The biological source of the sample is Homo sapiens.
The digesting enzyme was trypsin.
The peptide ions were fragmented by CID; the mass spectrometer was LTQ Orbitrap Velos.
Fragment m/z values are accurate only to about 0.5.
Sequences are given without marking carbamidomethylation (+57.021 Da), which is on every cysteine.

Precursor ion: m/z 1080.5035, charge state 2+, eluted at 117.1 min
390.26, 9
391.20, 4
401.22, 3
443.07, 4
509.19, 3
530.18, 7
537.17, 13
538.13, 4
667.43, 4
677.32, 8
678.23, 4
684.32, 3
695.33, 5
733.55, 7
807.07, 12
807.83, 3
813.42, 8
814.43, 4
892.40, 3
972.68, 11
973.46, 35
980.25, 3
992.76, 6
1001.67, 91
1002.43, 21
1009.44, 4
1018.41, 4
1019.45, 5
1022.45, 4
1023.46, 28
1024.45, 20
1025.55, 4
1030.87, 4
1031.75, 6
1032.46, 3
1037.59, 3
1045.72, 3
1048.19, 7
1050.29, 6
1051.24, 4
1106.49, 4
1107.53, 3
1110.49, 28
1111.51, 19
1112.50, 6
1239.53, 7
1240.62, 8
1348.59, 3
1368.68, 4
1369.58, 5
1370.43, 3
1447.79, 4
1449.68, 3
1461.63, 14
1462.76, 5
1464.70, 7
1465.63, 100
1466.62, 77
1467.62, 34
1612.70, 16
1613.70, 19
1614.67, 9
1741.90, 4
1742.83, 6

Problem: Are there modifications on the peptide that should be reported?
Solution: Yes (a heavy SILAC label on R18).

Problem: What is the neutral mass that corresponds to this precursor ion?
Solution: Applying (m/z − 1.00728) × 2 yields 2158.992 Da.

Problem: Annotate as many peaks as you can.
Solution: 401.22 -> b4-H2O+, 443.07 -> y3+, 530.18 -> b5-H2O+, 677.32 -> b6-H2O+, 684.32 -> y5+, 695.33 -> b6+, 807.07 -> y13++, 813.42 -> y6+, 814.43 -> y6+ iso1, 1001.67 -> y16++, 1022.45 -> a9+, 1023.46 -> y8+, 1024.45 -> y8+ iso1, 1032.46 -> b9-H2O+, 1050.29 -> b9+, 1051.24 -> b9+ iso1, 1110.49 -> y9+, 1111.51 -> y9+ iso1, 1239.53 -> y10+, 1368.68 -> y11+, 1465.63 -> y12+, 1466.62 -> y12+ iso1, 1612.70 -> y13+, 1613.70 -> y13+ iso1, 1741.90 -> y14+

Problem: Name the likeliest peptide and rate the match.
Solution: SAPYEFPEESPIEQLEER[+10.0083]
Confidence in the match: 99%
Not ruled out: n/a

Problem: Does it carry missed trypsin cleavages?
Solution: No missed cleavages.

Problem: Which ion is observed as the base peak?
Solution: m/z: 1465.63 | Ion: y12+ | Description: the last 12 residues (PEESPIEQLEER), charge 1+